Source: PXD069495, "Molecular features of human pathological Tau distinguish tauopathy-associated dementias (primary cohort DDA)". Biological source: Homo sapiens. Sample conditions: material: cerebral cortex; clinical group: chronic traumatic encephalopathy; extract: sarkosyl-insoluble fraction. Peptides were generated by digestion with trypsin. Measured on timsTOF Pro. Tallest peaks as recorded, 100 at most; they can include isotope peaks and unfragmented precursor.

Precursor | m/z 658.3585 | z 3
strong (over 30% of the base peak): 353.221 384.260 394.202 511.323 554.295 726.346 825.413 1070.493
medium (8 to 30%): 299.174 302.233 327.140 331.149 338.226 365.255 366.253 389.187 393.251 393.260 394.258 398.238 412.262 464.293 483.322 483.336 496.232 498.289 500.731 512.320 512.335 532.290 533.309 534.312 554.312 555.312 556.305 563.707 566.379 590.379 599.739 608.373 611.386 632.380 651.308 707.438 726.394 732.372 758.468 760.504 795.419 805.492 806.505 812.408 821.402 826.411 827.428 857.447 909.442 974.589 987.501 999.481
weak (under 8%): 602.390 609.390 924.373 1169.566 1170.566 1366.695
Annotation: [(554.30, "y4"), (726.35, "y6 +GD"), (825.41, "y7 +V"), (1070.49, "y9 +AC[Propionamide]"), (1169.57, "y10 +V"), (299.17, "b3 +VQA"), (511.32, "b5 +LV"), (608.37, "b6 +P"), (974.59, "b10"), (651.31, "y5-H2O"), (393.25, "internal VPPV"), (826.41, "y7 13C"), (1170.57, "y10 13C")]
Putative peptide: VQALVPPVVAC[Propionamide]VGDPFYK - high, 99%
PTMs: propionamide on C11; Mass error: +2.3 ppm; Bonds covered: 9 of 17; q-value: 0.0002; Observed mass: 1972.054 Da; Residues whose order the peaks leave open: V1-A3, L4-V5, P7-V8, G13-D14, P15-K18